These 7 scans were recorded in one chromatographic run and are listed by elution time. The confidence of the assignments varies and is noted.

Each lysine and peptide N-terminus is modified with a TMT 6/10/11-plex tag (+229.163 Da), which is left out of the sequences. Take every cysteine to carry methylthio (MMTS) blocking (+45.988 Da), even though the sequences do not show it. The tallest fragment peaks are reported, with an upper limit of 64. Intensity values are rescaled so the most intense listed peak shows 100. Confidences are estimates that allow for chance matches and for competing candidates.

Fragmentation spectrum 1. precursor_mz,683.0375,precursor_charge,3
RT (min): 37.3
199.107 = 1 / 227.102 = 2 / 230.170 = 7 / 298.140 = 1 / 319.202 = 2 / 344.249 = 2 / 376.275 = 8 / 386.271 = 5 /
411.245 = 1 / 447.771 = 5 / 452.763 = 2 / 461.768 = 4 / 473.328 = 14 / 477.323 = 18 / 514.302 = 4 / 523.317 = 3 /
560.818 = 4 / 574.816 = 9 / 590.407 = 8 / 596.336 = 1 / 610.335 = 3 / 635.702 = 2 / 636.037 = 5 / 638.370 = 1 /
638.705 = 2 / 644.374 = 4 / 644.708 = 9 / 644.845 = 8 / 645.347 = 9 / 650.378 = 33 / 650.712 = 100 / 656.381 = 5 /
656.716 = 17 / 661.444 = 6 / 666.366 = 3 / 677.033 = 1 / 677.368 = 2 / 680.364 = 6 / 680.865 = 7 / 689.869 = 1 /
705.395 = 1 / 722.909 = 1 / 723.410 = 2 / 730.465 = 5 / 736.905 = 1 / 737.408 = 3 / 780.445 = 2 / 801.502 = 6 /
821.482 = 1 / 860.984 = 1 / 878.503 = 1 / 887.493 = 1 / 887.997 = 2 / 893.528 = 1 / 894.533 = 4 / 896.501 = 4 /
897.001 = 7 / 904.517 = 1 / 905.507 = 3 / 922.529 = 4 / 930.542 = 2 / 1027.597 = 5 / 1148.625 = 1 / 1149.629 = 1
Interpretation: RPGPPSTPEAS(ph)AITK
Match confidence: high, 99%
Other candidates: none in contention
Elemental formula: C81[13C]8H150N21[15N]2O29P | Theoretical neutral mass: 2046.0917 Da | Precursor mass error: -0.5 ppm | Residues the ladder does not order: P2-P4, P5-S6, P8-E9
Fragment annotation:
199.107 = 1 = ? / 227.102 = 2 = ? / 230.170 = 7 = tag ion / 298.140 = 1 = int(PEA) / 319.202 = 2 = b4^2+ / 344.249 = 2 = ? / 376.275 = 8 = y1 / 386.271 = 5 = b1 /
411.245 = 1 = b6^2+ / 447.771 = 5 = ? / 452.763 = 2 = b7-18^2+ / 461.768 = 4 = b7^2+ / 473.328 = 14 = ? / 477.323 = 18 = y2 / 514.302 = 4 = y8-98^2+ / 523.317 = 3 = b3-17 /
560.818 = 4 = ? / 574.816 = 9 = b9^2+ / 590.407 = 8 = y3 / 596.336 = 1 = ? / 610.335 = 3 = b10^2+ / 635.702 = 2 = ? / 636.037 = 5 = ? / 638.370 = 1 = ? /
638.705 = 2 = ? / 644.374 = 4 = ? / 644.708 = 9 = ? / 644.845 = 8 = b11-98^2+ / 645.347 = 9 = b11-98^2+ isotope / 650.378 = 33 = prec-98^3+ / 650.712 = 100 = ? / 656.381 = 5 = ? /
656.716 = 17 = ? / 661.444 = 6 = y4 / 666.366 = 3 = ? / 677.033 = 1 = prec-18^3+ / 677.368 = 2 = prec-17^3+ / 680.364 = 6 = b12-98^2+ / 680.865 = 7 = b12-98^2+ isotope / 689.869 = 1 = ? /
705.395 = 1 = y12-98^2+ / 722.909 = 1 = ? / 723.410 = 2 = ? / 730.465 = 5 = y5-98 / 736.905 = 1 = b13-98^2+ / 737.408 = 3 = ? / 780.445 = 2 = ? / 801.502 = 6 = y6-98 /
821.482 = 1 = b6 / 860.984 = 1 = ? / 878.503 = 1 = ? / 887.493 = 1 = ? / 887.997 = 2 = ? / 893.528 = 1 = ? / 894.533 = 4 = a7 / 896.501 = 4 = ? /
897.001 = 7 = ? / 904.517 = 1 = b7-18 / 905.507 = 3 = b7-17 / 922.529 = 4 = b7 / 930.542 = 2 = y7-98 / 1027.597 = 5 = y8-98 / 1148.625 = 1 = b9 / 1149.629 = 1 = b9 isotope

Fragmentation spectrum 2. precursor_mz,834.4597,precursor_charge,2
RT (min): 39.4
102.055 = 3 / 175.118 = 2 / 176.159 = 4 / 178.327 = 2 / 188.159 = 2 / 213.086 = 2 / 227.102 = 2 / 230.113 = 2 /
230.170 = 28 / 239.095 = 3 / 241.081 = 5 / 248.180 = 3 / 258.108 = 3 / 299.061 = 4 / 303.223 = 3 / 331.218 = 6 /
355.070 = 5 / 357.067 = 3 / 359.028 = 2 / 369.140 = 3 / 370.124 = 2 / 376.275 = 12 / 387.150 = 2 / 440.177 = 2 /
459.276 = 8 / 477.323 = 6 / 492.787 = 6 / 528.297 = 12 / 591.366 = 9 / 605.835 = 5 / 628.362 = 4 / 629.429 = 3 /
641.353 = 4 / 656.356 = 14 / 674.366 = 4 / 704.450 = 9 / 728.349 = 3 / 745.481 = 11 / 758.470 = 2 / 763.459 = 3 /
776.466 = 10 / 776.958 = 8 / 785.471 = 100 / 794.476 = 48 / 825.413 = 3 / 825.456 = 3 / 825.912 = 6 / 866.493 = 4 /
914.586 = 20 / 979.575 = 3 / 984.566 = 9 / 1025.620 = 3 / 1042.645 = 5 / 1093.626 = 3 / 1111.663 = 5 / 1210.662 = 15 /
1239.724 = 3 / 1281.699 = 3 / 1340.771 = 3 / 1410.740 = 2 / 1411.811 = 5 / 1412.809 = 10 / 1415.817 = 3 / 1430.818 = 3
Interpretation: TQS(ph)QPILNTK
Match confidence: high, 99%
Other candidates: none in contention
Elemental formula: C64[13C]8H125N16[15N]2O24P | Theoretical neutral mass: 1666.9061 Da | Precursor mass error: -0.7 ppm | Residues the ladder does not order: P5-I6
Fragment annotation:
102.055 = 3 = ? / 175.118 = 2 = ? / 176.159 = 4 = ? / 178.327 = 2 = ? / 188.159 = 2 = ? / 213.086 = 2 = ? / 227.102 = 2 = ? / 230.113 = 2 = ? /
230.170 = 28 = tag ion / 239.095 = 3 = ? / 241.081 = 5 = ? / 248.180 = 3 = ? / 258.108 = 3 = ? / 299.061 = 4 = ? / 303.223 = 3 = a1 / 331.218 = 6 = b1 /
355.070 = 5 = ? / 357.067 = 3 = ? / 359.028 = 2 = ? / 369.140 = 3 = ? / 370.124 = 2 = ? / 376.275 = 12 = y1 / 387.150 = 2 = ? / 440.177 = 2 = ? /
459.276 = 8 = b2 / 477.323 = 6 = y2 / 492.787 = 6 = ? / 528.297 = 12 = b3-98 / 591.366 = 9 = y3 / 605.835 = 5 = ? / 628.362 = 4 = ? / 629.429 = 3 = ? /
641.353 = 4 = ? / 656.356 = 14 = b4-98 / 674.366 = 4 = ? / 704.450 = 9 = y4 / 728.349 = 3 = ? / 745.481 = 11 = ? / 758.470 = 2 = ? / 763.459 = 3 = ? /
776.466 = 10 = ? / 776.958 = 8 = ? / 785.471 = 100 = prec-98^2+ / 794.476 = 48 = ? / 825.413 = 3 = ? / 825.456 = 3 = prec-18^2+ / 825.912 = 6 = ? / 866.493 = 4 = b6-98 /
914.586 = 20 = y6 / 979.575 = 3 = b7-98 / 984.566 = 9 = ? / 1025.620 = 3 = y7-17 / 1042.645 = 5 = y7 / 1093.626 = 3 = b8-98 / 1111.663 = 5 = y8-98 / 1210.662 = 15 = ? /
1239.724 = 3 = y9-98 / 1281.699 = 3 = ? / 1340.771 = 3 = ? / 1410.740 = 2 = ? / 1411.811 = 5 = ? / 1412.809 = 10 = ? / 1415.817 = 3 = ? / 1430.818 = 3 = ?

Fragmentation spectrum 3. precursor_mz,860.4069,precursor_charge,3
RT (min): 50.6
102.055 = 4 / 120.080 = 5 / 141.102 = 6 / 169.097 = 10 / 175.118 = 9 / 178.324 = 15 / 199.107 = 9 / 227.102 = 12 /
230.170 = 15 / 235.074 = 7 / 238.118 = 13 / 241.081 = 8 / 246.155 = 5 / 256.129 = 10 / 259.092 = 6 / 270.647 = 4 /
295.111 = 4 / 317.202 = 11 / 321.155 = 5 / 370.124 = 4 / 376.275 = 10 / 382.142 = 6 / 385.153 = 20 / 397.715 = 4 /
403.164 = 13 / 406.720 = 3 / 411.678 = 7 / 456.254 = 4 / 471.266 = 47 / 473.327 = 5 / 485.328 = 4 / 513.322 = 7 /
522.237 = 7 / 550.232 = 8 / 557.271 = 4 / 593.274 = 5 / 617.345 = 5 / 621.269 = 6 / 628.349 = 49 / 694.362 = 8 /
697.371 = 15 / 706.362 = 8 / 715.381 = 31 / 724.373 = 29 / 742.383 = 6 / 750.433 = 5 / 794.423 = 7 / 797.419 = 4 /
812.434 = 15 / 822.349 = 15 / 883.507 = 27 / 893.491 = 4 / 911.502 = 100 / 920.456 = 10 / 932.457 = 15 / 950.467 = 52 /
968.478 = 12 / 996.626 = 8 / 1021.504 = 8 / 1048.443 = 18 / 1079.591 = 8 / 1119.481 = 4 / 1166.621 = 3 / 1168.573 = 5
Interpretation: SPVDSPVPASM(ox)FAPEPSS(ph)PGAAR
Match confidence: fairly high, 95%
Other candidates: SPVDSPVPASM(ox)FAPEPS(ph)SPGAAR (very low, 5%)
Elemental formula: C106[13C]4H173N27[15N]O39PS | Theoretical neutral mass: 2578.1978 Da | Precursor mass error: +0.4 ppm | Residues the ladder does not order: P2-V3, P8-A9, M11-F12, P14-E15, P16-S18, P19-A21
Fragment annotation for the first candidate:
102.055 = 4 = immonium E / 120.080 = 5 = immonium F / 141.102 = 6 = int(PA-28) / 169.097 = 10 = int(PA) / 175.118 = 9 = y1 / 178.324 = 15 = ? / 199.107 = 9 = int(PE-28) / 227.102 = 12 = int(PE) /
230.170 = 15 = tag ion / 235.074 = 7 = int(SM(ox)) / 238.118 = 13 = int(PAS-18) / 241.081 = 8 = ? / 246.155 = 5 = y2 / 256.129 = 10 = int(PAS) / 259.092 = 6 = ? / 270.647 = 4 = y6-98^2+ /
295.111 = 4 = int(M(ox)F) / 317.202 = 11 = b1 / 321.155 = 5 = ? / 370.124 = 4 = ? / 376.275 = 10 = ? / 382.142 = 6 = int(SM(ox)F) / 385.153 = 20 = ? / 397.715 = 4 = ? /
403.164 = 13 = y8-17^2+ / 406.720 = 3 = ? / 411.678 = 7 = y8^2+ / 456.254 = 4 = ? / 471.266 = 47 = y5 / 473.327 = 5 = ? / 485.328 = 4 = a3 / 513.322 = 7 = b3 /
522.237 = 7 = ? / 550.232 = 8 = int(PASM(ox)F) / 557.271 = 4 = ? / 593.274 = 5 = ? / 617.345 = 5 = ? / 621.269 = 6 = int(PASM(ox)FA) / 628.349 = 49 = b4 / 694.362 = 8 = ? /
697.371 = 15 = b5-18 / 706.362 = 8 = ? / 715.381 = 31 = b5 / 724.373 = 29 = y8-98 / 742.383 = 6 = ? / 750.433 = 5 = ? / 794.423 = 7 = b6-18 / 797.419 = 4 = ? /
812.434 = 15 = b6 / 822.349 = 15 = y8 / 883.507 = 27 = a7 / 893.491 = 4 = b7-18 / 911.502 = 100 = b7 / 920.456 = 10 = ? / 932.457 = 15 = ? / 950.467 = 52 = y10-98 /
968.478 = 12 = ? / 996.626 = 8 = ? / 1021.504 = 8 = y11-98 / 1048.443 = 18 = y10 / 1079.591 = 8 = b9 / 1119.481 = 4 = y11 / 1166.621 = 3 = b10 / 1168.573 = 5 = y12-98

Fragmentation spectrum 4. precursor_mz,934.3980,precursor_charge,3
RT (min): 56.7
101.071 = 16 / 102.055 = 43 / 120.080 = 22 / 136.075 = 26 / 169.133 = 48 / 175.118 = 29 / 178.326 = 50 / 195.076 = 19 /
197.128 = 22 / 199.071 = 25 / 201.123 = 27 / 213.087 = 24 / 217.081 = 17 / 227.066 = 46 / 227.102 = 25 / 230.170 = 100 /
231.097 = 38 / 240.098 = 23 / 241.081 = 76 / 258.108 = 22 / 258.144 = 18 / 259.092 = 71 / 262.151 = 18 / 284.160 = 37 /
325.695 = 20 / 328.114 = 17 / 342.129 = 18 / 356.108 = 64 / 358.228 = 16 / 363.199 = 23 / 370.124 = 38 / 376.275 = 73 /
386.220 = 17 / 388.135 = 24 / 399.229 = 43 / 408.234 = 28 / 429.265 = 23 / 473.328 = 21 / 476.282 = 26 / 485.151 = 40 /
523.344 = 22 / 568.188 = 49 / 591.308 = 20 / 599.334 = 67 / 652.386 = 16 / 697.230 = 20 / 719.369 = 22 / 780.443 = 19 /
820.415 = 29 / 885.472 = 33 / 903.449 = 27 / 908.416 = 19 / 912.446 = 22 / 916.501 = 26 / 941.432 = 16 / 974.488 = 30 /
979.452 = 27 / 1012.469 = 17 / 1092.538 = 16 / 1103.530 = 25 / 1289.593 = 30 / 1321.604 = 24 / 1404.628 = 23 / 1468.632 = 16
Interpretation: QATS(ph)PFACTADGEEAM(ox)TQDLTSR
Match confidence: medium, 65%
Other candidates: QAT(ph)SPFACTADGEEAM(ox)TQDLTSR (very low, 25%)
Fragment annotation for the first candidate:
101.071 = 16 = immonium Q / 102.055 = 43 = immonium E / 120.080 = 22 = immonium F / 136.075 = 26 = ? / 169.133 = 48 = ? / 175.118 = 29 = y1 / 178.326 = 50 = ? / 195.076 = 19 = ? /
197.128 = 22 = ? / 199.071 = 25 = ? / 201.123 = 27 = ? / 213.087 = 24 = ? / 217.081 = 17 = ? / 227.066 = 46 = ? / 227.102 = 25 = ? / 230.170 = 100 = tag ion /
231.097 = 38 = ? / 240.098 = 23 = ? / 241.081 = 76 = ? / 258.108 = 22 = ? / 258.144 = 18 = ? / 259.092 = 71 = ? / 262.151 = 18 = y2 / 284.160 = 37 = ? /
325.695 = 20 = ? / 328.114 = 17 = ? / 342.129 = 18 = ? / 356.108 = 64 = ? / 358.228 = 16 = b1 / 363.199 = 23 = y3 / 370.124 = 38 = ? / 376.275 = 73 = ? /
386.220 = 17 = ? / 388.135 = 24 = ? / 399.229 = 43 = ? / 408.234 = 28 = ? / 429.265 = 23 = b2 / 473.328 = 21 = ? / 476.282 = 26 = y4 / 485.151 = 40 = ? /
523.344 = 22 = ? / 568.188 = 49 = ? / 591.308 = 20 = y5 / 599.334 = 67 = b4-98 / 652.386 = 16 = ? / 697.230 = 20 = ? / 719.369 = 22 = y6 / 780.443 = 19 = ? /
820.415 = 29 = y7 / 885.472 = 33 = ? / 903.449 = 27 = y8-64 / 908.416 = 19 = ? / 912.446 = 22 = ? / 916.501 = 26 = ? / 941.432 = 16 = b6 / 974.488 = 30 = y9-64 /
979.452 = 27 = ? / 1012.469 = 17 = b7 / 1092.538 = 16 = ? / 1103.530 = 25 = y10-64 / 1289.593 = 30 = y12-64 / 1321.604 = 24 = ? / 1404.628 = 23 = y13-64 / 1468.632 = 16 = y13

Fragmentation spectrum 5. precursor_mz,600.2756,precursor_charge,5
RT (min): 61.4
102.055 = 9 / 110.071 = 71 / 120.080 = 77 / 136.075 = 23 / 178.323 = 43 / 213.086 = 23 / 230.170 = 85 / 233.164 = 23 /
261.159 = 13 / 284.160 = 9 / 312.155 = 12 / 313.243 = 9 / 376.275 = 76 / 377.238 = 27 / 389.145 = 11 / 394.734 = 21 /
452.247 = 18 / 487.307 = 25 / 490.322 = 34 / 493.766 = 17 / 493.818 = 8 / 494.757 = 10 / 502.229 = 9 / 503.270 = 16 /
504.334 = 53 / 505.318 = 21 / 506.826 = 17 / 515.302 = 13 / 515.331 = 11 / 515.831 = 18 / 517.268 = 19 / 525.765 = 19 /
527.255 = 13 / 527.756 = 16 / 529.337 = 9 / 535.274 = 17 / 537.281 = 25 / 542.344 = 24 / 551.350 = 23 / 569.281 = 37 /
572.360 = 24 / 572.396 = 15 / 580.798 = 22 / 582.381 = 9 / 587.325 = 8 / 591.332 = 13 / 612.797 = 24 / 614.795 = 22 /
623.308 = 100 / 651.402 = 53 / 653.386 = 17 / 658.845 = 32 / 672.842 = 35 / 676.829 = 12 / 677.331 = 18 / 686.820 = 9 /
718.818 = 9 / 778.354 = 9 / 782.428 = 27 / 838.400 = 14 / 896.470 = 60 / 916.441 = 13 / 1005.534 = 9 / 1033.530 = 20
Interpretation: FIYENHPDVFS(ph)DSSM(ox)DHFQK
Match confidence: high, 98%
Other candidates: none in contention
Elemental formula: C126[13C]8H192N29[15N]2O43PS | Theoretical neutral mass: 2996.3458 Da | Precursor mass error: -1.4 ppm | Residues the ladder does not order: P7-D8, F10-D12
Fragment annotation:
102.055 = 9 = immonium E / 110.071 = 71 = immonium H / 120.080 = 77 = immonium F / 136.075 = 23 = immonium Y / 178.323 = 43 = ? / 213.086 = 23 = int(PD) / 230.170 = 85 = tag ion / 233.164 = 23 = ? /
261.159 = 13 = ? / 284.160 = 9 = ? / 312.155 = 12 = int(PDV) / 313.243 = 9 = ? / 376.275 = 76 = y1 / 377.238 = 27 = b1 / 389.145 = 11 = ? / 394.734 = 21 = y4^2+ /
452.247 = 18 = y5^2+ / 487.307 = 25 = y2-17 / 490.322 = 34 = b2 / 493.766 = 17 = y6-64^2+ / 493.818 = 8 = ? / 494.757 = 10 = ? / 502.229 = 9 = ? / 503.270 = 16 = ? /
504.334 = 53 = y2 / 505.318 = 21 = ? / 506.826 = 17 = ? / 515.302 = 13 = ? / 515.331 = 11 = ? / 515.831 = 18 = ? / 517.268 = 19 = b6^2+ / 525.765 = 19 = y6^2+ /
527.255 = 13 = ? / 527.756 = 16 = ? / 529.337 = 9 = ? / 535.274 = 17 = ? / 537.281 = 25 = y7-64^2+ / 542.344 = 24 = ? / 551.350 = 23 = ? / 569.281 = 37 = y7^2+ /
572.360 = 24 = ? / 572.396 = 15 = ? / 580.798 = 22 = y8-64^2+ / 582.381 = 9 = ? / 587.325 = 8 = ? / 591.332 = 13 = ? / 612.797 = 24 = y8^2+ / 614.795 = 22 = b8-17^2+ /
623.308 = 100 = b8^2+ / 651.402 = 53 = y3 / 653.386 = 17 = b3 / 658.845 = 32 = ? / 672.842 = 35 = b9^2+ / 676.829 = 12 = ? / 677.331 = 18 = ? / 686.820 = 9 = ? /
718.818 = 9 = ? / 778.354 = 9 = y11-98^2+ / 782.428 = 27 = b4 / 838.400 = 14 = b12-98^2+ / 896.470 = 60 = b5 / 916.441 = 13 = ? / 1005.534 = 9 = a6 / 1033.530 = 20 = b6

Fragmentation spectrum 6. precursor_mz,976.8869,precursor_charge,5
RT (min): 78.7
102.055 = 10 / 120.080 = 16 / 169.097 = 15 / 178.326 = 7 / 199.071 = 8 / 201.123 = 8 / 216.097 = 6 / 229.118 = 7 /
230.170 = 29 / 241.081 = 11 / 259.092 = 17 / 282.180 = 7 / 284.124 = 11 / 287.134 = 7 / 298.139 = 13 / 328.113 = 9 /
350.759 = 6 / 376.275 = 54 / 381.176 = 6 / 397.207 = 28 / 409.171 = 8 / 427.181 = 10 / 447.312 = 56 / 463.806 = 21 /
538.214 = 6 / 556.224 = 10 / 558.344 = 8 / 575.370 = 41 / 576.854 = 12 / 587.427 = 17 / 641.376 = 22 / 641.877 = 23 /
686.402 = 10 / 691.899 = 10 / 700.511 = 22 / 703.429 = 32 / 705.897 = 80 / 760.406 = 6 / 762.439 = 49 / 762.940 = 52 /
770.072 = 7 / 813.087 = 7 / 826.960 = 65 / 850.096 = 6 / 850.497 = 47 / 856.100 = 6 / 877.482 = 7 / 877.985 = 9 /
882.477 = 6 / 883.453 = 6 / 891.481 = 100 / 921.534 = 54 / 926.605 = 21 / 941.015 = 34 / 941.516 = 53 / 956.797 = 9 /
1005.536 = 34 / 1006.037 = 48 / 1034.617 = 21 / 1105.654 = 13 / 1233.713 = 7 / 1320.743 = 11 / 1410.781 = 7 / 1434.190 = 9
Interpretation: KLPEPEEEIEEVEVS(ph)EEEGEDPALDSLSQAIAFQQAK
Match confidence: low, 50%
Other candidates: KLPEPEEEIEEVEVSEEEGEDPALDS(ph)LSQAIAFQQAK (low, 45%); KLPEPEEEIEEVEVSEEEGEDPALDSLS(ph)QAIAFQQAK (very low, 5%)
Fragment annotation for the first candidate:
102.055 = 10 = immonium E / 120.080 = 16 = immonium F / 169.097 = 15 = int(PA) / 178.326 = 7 = ? / 199.071 = 8 = ? / 201.123 = 8 = int(SL) / 216.097 = 6 = int(SQ) / 229.118 = 7 = int(EV) /
230.170 = 29 = tag ion / 241.081 = 11 = int(EE-18) / 259.092 = 17 = int(EE) / 282.180 = 7 = int(PAL) / 284.124 = 11 = int(DPA) / 287.134 = 7 = int(SQA) / 298.139 = 13 = ? / 328.113 = 9 = ? /
350.759 = 6 = b2^2+ / 376.275 = 54 = y1 / 381.176 = 6 = ? / 397.207 = 28 = int(DPAL) / 409.171 = 8 = ? / 427.181 = 10 = ? / 447.312 = 56 = y2 / 463.806 = 21 = b4^2+ /
538.214 = 6 = ? / 556.224 = 10 = ? / 558.344 = 8 = y3-17 / 575.370 = 41 = y3 / 576.854 = 12 = b6^2+ / 587.427 = 17 = b1 / 641.376 = 22 = b7^2+ / 641.877 = 23 = b7^2+ isotope /
686.402 = 10 = y4-17 / 691.899 = 10 = ? / 700.511 = 22 = b2 / 703.429 = 32 = y4 / 705.897 = 80 = b8^2+ / 760.406 = 6 = ? / 762.439 = 49 = b9^2+ / 762.940 = 52 = b9^2+ isotope /
770.072 = 7 = ? / 813.087 = 7 = ? / 826.960 = 65 = b10^2+ / 850.096 = 6 = ? / 850.497 = 47 = y5 / 856.100 = 6 = ? / 877.482 = 7 = ? / 877.985 = 9 = ? /
882.477 = 6 = b11-18^2+ / 883.453 = 6 = ? / 891.481 = 100 = b11^2+ / 921.534 = 54 = y6 / 926.605 = 21 = b4 / 941.015 = 34 = b12^2+ / 941.516 = 53 = b12^2+ isotope / 956.797 = 9 = ? /
1005.536 = 34 = b13^2+ / 1006.037 = 48 = b13^2+ isotope / 1034.617 = 21 = y7 / 1105.654 = 13 = y8 / 1233.713 = 7 = y9 / 1320.743 = 11 = y10 / 1410.781 = 7 = b8 / 1434.190 = 9 = ?

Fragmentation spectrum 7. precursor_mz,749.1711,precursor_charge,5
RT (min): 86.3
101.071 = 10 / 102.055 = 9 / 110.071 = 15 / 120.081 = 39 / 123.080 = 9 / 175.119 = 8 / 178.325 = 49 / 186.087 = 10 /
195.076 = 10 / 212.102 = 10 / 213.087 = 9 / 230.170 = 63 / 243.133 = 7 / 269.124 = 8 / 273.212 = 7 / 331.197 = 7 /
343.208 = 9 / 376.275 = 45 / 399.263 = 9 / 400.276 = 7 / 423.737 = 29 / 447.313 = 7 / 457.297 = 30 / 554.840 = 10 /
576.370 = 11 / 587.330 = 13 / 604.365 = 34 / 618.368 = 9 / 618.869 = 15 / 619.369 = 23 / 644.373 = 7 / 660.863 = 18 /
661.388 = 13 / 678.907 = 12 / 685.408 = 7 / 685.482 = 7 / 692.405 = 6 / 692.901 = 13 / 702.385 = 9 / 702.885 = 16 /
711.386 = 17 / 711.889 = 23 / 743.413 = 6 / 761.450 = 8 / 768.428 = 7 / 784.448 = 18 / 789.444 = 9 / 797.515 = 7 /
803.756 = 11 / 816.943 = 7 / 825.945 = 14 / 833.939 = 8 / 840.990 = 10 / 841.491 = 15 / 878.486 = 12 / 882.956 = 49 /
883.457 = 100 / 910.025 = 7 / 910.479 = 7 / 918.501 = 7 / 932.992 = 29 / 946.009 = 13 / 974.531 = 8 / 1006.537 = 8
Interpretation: GIGFGQGAGCLSTDTGEHLGLQFQQS(ph)PKPAR
Match confidence: fairly high, 90%
Other candidates: none in contention
Elemental formula: C153[13C]8H256N43[15N]2O51PS2 | Theoretical neutral mass: 3740.8210 Da | Precursor mass error: -0.5 ppm | Residues the ladder does not order: G1-I2, G7-G9, C10-S26, P27-K28, P29-A30
Fragment annotation:
101.071 = 10 = immonium Q / 102.055 = 9 = immonium E / 110.071 = 15 = immonium H / 120.081 = 39 = immonium F / 123.080 = 9 = ? / 175.119 = 8 = y1 / 178.325 = 49 = ? / 186.087 = 10 = int(GAG) /
195.076 = 10 = ? / 212.102 = 10 = ? / 213.087 = 9 = ? / 230.170 = 63 = tag ion / 243.133 = 7 = ? / 269.124 = 8 = ? / 273.212 = 7 = ? / 331.197 = 7 = ? /
343.208 = 9 = y3 / 376.275 = 45 = ? / 399.263 = 9 = y5^2+ / 400.276 = 7 = b2 / 423.737 = 29 = ? / 447.313 = 7 = ? / 457.297 = 30 = b3 / 554.840 = 10 = ? /
576.370 = 11 = a4 / 587.330 = 13 = ? / 604.365 = 34 = b4 / 618.368 = 9 = ? / 618.869 = 15 = ? / 619.369 = 23 = ? / 644.373 = 7 = ? / 660.863 = 18 = ? /
661.388 = 13 = b5 / 678.907 = 12 = ? / 685.408 = 7 = ? / 685.482 = 7 = ? / 692.405 = 6 = ? / 692.901 = 13 = ? / 702.385 = 9 = ? / 702.885 = 16 = ? /
711.386 = 17 = ? / 711.889 = 23 = ? / 743.413 = 6 = ? / 761.450 = 8 = a6 / 768.428 = 7 = ? / 784.448 = 18 = y12-98^2+ / 789.444 = 9 = b6 / 797.515 = 7 = y5 /
803.756 = 11 = ? / 816.943 = 7 = ? / 825.945 = 14 = ? / 833.939 = 8 = ? / 840.990 = 10 = y13-98^2+ / 841.491 = 15 = y13-98^2+ isotope / 878.486 = 12 = ? / 882.956 = 49 = ? /
883.457 = 100 = ? / 910.025 = 7 = ? / 910.479 = 7 = ? / 918.501 = 7 = ? / 932.992 = 29 = ? / 946.009 = 13 = ? / 974.531 = 8 = b9 / 1006.537 = 8 = ?

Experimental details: Source organism: Mus musculus. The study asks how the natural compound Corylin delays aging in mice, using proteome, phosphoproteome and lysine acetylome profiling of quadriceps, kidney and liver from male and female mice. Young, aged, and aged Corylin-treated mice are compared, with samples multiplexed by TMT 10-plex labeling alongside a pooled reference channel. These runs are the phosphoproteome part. Sample conditions: strain: C57BL/6J; material: quadriceps muscle; extract: TiO2 phosphopeptide enrichment (acetyl-lysine flow-through); sex: female; mixed groups: young, aged, aged + Corylin, pooled reference. Peptides were produced with trypsin as the protease. The mass spectrometer was Orbitrap Fusion Lumos.